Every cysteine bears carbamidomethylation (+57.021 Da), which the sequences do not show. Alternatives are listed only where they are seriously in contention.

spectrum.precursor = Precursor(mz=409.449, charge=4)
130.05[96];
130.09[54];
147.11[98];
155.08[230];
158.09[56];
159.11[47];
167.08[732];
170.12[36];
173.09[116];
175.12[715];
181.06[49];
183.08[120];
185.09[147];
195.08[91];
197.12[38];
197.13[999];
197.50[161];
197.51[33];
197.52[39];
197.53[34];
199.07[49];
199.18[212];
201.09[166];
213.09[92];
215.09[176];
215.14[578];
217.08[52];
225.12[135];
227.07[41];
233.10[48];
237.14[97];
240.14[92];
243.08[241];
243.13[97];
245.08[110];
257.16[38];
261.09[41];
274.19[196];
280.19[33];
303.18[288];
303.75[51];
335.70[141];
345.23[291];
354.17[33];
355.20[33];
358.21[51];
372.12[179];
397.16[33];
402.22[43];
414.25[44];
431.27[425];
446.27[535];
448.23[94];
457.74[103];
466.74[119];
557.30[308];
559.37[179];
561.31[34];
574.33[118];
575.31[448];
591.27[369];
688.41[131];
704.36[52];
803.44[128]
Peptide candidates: {"EMEAELEDEKKQR": "99%"}
Calculated monoisotopic mass: 1633.7618 Da | Bond coverage: 8 of 12 | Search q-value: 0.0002 | Order not shown by the fragments: E1-M2, E3-L6
Fragment matches:
* 175.12 = y1
* 303.18 = y2
* 431.27 = y3
* 559.37 = y4
* 280.19 = y4 2+
* 688.41 = y5
* 803.44 = y6
* 402.22 = y6 2+
* 466.74 = y7 2+
* 261.09 = b2
* 158.09 = y1-NH3
* 414.25 = y3-NH3
* 335.70 = y5-H2O 2+
* 457.74 = y7-H2O 2+
* 243.08 = b2-H2O
* 372.12 = b3-H2O
* 233.10 = a2

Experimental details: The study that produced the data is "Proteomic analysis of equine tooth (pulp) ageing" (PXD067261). The sample was obtained from Equus caballus. Sample details: material: dental pulp of cheek tooth; extract: guanidine hydrochloride extract. Peptides were produced with trypsin as the protease. The spectra were recorded on Q Exactive HF.